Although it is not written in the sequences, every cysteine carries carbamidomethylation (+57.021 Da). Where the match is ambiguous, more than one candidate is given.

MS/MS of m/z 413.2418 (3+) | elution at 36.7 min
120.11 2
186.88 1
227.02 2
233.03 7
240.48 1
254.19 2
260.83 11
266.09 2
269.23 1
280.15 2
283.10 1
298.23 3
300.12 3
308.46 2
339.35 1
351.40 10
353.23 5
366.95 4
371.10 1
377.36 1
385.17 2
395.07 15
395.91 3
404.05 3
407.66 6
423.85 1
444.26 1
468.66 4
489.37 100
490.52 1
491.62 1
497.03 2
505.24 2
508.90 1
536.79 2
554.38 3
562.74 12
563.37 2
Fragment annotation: 351.40 y6++ | 489.37 y8++ | 562.74 y9++ | 353.23 b6-H2O++ | 233.03 a2
Top hit: LFYLGEALRR (99%)
Modified residues: none; Elemental formula: C58H92N16O14; Theoretical neutral mass: 1236.6979 Da; Precursor error: +4.6 ppm; Matched intensity: 60%; Bond coverage: 3 of 9; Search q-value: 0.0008; Precursor neutral mass: 1236.704 Da

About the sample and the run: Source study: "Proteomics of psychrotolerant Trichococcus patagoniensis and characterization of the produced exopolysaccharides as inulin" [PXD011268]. The sample is from Trichococcus patagoniensis. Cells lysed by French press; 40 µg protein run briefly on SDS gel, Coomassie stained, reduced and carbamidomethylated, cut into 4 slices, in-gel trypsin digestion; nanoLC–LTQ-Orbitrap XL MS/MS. Conditions of this sample: strain: DSM 18806T; material: cells; treatment: growth at 30 °C; extract: French press lysate, in-gel tryptic digest; fraction: gel slice a. Digestion of the proteins employed trypsin. MS/MS fragmentation: CID. Expect fragment mass errors of up to 0.5 m/z.